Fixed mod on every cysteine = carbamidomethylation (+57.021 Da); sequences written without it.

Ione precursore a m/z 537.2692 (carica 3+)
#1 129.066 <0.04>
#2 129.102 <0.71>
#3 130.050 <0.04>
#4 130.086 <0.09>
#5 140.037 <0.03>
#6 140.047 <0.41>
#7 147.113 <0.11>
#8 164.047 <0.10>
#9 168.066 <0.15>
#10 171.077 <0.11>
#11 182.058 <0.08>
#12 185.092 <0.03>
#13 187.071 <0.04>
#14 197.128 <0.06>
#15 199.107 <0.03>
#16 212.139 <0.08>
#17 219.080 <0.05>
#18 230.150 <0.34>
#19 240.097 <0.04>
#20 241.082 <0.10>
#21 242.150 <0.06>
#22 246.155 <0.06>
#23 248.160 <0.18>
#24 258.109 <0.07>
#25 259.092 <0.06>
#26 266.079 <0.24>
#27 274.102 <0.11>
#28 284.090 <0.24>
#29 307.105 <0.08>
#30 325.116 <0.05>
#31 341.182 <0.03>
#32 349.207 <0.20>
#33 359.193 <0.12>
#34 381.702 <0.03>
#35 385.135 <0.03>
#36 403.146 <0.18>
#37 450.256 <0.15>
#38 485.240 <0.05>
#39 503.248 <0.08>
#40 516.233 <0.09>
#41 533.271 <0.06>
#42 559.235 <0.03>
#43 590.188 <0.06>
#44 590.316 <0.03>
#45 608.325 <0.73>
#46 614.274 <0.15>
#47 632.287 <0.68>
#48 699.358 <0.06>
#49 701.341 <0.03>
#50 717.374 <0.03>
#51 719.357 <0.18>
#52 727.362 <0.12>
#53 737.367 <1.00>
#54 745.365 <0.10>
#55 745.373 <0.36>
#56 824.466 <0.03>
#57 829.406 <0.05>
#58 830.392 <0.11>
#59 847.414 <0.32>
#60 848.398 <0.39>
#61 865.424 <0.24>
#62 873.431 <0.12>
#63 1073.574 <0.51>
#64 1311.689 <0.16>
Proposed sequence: TKSGEELQEASTTTK (0.99)
Mass error: +0.9 ppm; Share of listed intensity explained: 68%; Bonds covered: 10 of 14; Protein match: Bifunctional lysine-specific demethylase and histidyl-hydroxylase (NEMVEDRAFT_v1g230798, A7SRW5); Protein's organism: Nematostella vectensis
Annotation:
#1 129.066 <0.04> (n/a)
#2 129.102 <0.71> (y1-H2O)
#3 130.050 <0.04> (n/a)
#4 130.086 <0.09> (y1-NH3)
#5 140.037 <0.03> (n/a)
#6 140.047 <0.41> (n/a)
#7 147.113 <0.11> (y1)
#8 164.047 <0.10> (n/a)
#9 168.066 <0.15> (n/a)
#10 171.077 <0.11> (n/a)
#11 182.058 <0.08> (n/a)
#12 185.092 <0.03> (n/a)
#13 187.071 <0.04> (int GE)
#14 197.128 <0.06> (n/a)
#15 199.107 <0.03> (n/a)
#16 212.139 <0.08> (b2-H2O)
#17 219.080 <0.05> (n/a)
#18 230.150 <0.34> (b2)
#19 240.097 <0.04> (int QE-H2O)
#20 241.082 <0.10> (int EE-H2O)
#21 242.150 <0.06> (int LQ)
#22 246.155 <0.06> (n/a)
#23 248.160 <0.18> (y2)
#24 258.109 <0.07> (int QE)
#25 259.092 <0.06> (int EE)
#26 266.079 <0.24> (n/a)
#27 274.102 <0.11> (int SGE)
#28 284.090 <0.24> (n/a)
#29 307.105 <0.08> (n/a)
#30 325.116 <0.05> (n/a)
#31 341.182 <0.03> (n/a)
#32 349.207 <0.20> (y3)
#33 359.193 <0.12> (n/a)
#34 381.702 <0.03> (n/a)
#35 385.135 <0.03> (n/a)
#36 403.146 <0.18> (int SGEE)
#37 450.256 <0.15> (y4)
#38 485.240 <0.05> (b5-H2O)
#39 503.248 <0.08> (b5)
#40 516.233 <0.09> (n/a)
#41 533.271 <0.06> (n/a)
#42 559.235 <0.03> (n/a)
#43 590.188 <0.06> (n/a)
#44 590.316 <0.03> (y6-H2O)
#45 608.325 <0.73> (y6)
#46 614.274 <0.15> (b6-H2O)
#47 632.287 <0.68> (b6)
#48 699.358 <0.06> (n/a)
#49 701.341 <0.03> (n/a)
#50 717.374 <0.03> (a7)
#51 719.357 <0.18> (y7-H2O)
#52 727.362 <0.12> (b7-H2O)
#53 737.367 <1.00> (y7)
#54 745.365 <0.10> (n/a)
#55 745.373 <0.36> (b7)
#56 824.466 <0.03> (n/a)
#57 829.406 <0.05> (n/a)
#58 830.392 <0.11> (n/a)
#59 847.414 <0.32> (y8-H2O)
#60 848.398 <0.39> (y8-NH3)
#61 865.424 <0.24> (y8)
#62 873.431 <0.12> (b8)
#63 1073.574 <0.51> (n/a)
#64 1311.689 <0.16> (n/a)

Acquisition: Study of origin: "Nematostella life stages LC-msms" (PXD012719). Material from Nematostella vectensis was analysed. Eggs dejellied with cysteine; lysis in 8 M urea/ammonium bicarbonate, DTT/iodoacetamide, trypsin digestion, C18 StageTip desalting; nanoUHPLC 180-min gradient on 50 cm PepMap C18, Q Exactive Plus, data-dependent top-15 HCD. Protein digestion was performed with trypsin. Fragments with a clear isotope pattern were recalculated as singly charged ions.